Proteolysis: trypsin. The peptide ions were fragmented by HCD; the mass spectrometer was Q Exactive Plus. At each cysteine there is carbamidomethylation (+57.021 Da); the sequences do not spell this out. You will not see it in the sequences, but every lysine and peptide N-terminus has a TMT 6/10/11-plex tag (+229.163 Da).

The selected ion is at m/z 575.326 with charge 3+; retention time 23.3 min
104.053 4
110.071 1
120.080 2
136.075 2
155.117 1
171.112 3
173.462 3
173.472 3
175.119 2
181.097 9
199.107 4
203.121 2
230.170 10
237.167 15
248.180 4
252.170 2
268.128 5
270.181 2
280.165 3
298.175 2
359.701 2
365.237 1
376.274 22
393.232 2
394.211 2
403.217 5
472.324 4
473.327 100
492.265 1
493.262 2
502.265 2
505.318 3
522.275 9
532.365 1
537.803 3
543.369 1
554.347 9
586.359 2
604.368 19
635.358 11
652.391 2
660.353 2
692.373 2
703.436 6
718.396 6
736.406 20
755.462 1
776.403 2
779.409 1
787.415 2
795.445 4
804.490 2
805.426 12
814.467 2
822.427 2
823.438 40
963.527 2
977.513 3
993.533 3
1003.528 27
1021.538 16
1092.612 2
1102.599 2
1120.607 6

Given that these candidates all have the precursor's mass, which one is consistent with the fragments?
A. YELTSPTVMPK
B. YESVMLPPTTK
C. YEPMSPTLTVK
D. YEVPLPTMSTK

Result: A, YELTSPTVMPK.

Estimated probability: 99%
Peaks accounted for:
104.05 → immonium M
136.08 → immonium Y
171.11 → int. PT-CO
181.10 → int. PT-H2O
199.11 → int. PT
230.17 → whole tag
237.17 → y2^2+
280.17 → int. PTV-H2O
298.18 → int. PTV
365.24 → a1
376.27 → y1
393.23 → b1
473.33 → y2
522.28 → b2
586.36 → y3-H2O
604.37 → y3
635.36 → b3
703.44 → y4
718.40 → b4-H2O
736.41 → b4
795.45 → a5
804.49 → y5
805.43 → b5-H2O
823.44 → b5
1003.53 → b7-H2O
1021.54 → b7
1092.61 → a8
1102.60 → b8-H2O
1120.61 → b8